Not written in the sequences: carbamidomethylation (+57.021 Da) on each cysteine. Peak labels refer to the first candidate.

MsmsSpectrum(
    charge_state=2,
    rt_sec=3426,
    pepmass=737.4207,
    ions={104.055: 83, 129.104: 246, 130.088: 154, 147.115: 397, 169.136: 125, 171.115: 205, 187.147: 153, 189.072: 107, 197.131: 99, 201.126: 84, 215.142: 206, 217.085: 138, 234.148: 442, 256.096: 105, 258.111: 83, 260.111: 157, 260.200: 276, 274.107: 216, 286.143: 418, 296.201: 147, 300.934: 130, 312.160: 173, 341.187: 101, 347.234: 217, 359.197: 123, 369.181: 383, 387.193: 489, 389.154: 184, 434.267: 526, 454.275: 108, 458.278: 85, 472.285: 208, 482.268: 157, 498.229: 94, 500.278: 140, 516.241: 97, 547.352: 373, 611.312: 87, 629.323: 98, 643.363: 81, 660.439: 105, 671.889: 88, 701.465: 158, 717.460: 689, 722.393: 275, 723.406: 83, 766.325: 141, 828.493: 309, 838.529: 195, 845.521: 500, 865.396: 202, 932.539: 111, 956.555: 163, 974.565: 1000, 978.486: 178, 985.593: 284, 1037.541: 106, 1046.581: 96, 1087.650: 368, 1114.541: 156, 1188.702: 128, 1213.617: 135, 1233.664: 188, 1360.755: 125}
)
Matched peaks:
y1: 147.115
y2: 234.148
y3: 347.234
y4: 434.267
y5: 547.352
y6: 660.439
y7: 717.460
y8: 845.521
y9: 974.565
y10: 1087.650
y11: 1188.702
y13: 1360.755
b2: 171.115
b3: 286.143
b4: 387.193
b5: 500.278
b6: 629.323
y1-H2O: 129.104
y1-NH3: 130.088
y8-NH3: 828.493
y9-H2O: 956.555
y12-H2O++: 643.363
b4-H2O: 369.181
b5-H2O: 482.268
b6-H2O: 611.312
a4: 359.197
a5: 472.285
internal TL-CO: 187.147
internal TL-H2O: 197.131
internal LS: 201.126
internal TL: 215.142
internal DT: 217.085
internal GDT-H2O: 256.096
internal EQ: 258.111
internal GDT: 274.107
Candidates:
1. LGDTLEQGILSLSK [99%]
Chemical formula: C64H112N16O23; Theoretical neutral mass: 1472.8086 Da; Precursor mass error: +12.4 ppm; Bond coverage: 13 of 13; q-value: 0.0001; From protein: Glutamate-1-semialdehyde 2,1-aminomutase (hemL, A0A7Z8CYI1); Protein positions: 329-342; Observed mass: 1472.827 Da; Order taken from the database: none
Likely also present: MGAEVFHSLAAVLK (2+, m/z 736.91): b2 189.072, b3 260.111, y2 260.200, b4 389.154, y7 701.465, y8 838.529, y9 985.593, b12 1213.617

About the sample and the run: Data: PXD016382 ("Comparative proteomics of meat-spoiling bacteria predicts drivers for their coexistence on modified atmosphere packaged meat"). The sample: material: bacterial cells; medium: meat simulation medium; time: exponential growth phase. The protease here was trypsin. Instrument = Q Exactive HF-X; fragmentation = HCD.